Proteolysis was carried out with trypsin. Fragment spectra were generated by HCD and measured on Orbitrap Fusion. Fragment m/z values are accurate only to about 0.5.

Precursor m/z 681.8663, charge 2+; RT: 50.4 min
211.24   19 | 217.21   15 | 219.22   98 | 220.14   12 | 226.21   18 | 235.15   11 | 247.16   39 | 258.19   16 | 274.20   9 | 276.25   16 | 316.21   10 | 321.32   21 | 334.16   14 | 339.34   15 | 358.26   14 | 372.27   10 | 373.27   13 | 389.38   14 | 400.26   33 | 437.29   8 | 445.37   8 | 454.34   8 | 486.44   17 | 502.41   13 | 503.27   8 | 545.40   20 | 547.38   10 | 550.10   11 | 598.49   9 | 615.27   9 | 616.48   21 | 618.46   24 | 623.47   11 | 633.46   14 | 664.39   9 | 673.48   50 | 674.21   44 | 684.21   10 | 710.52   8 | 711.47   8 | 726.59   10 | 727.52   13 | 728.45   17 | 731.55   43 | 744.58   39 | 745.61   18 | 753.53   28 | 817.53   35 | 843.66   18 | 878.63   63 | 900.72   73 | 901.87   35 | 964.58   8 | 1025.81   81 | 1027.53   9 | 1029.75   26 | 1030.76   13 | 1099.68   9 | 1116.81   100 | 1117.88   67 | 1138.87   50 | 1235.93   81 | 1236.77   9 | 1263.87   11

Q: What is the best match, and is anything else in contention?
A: VFSEGVQNLIEK
Estimated probability: 99%

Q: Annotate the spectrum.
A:
1116.81  y10+
219.22  a2+
900.72  y8+
1117.88  y10+ iso1
247.16  b2+
744.58  y6+
901.87  y8+ iso1
1029.75  y9+
616.48  y5+
843.66  y7+
745.61  y6+ iso1
276.25  y2+
389.38  y3+
334.16  b3+
1030.76  y9+ iso1
502.41  y4+ or b5-H2O+
727.52  y6-NH3+
1263.87  y11+
372.27  y3-NH3+
316.21  b3-H2O+
726.59  y6-H2O+
1099.68  y10-NH3+
598.49  y5-H2O+
445.37  b4-H2O+

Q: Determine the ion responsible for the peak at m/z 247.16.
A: m/z 247.16 = b2+; the first 2 residues (VF), charge 1+.

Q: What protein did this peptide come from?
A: 3-oxoacyl-[acyl-carrier-protein] synthase I, chloroplastic (KAS1, P52410), residues 174 to 185 (shared; other genes: 1).

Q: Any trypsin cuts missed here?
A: No missed cleavages.

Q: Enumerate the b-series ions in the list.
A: b2 and b3.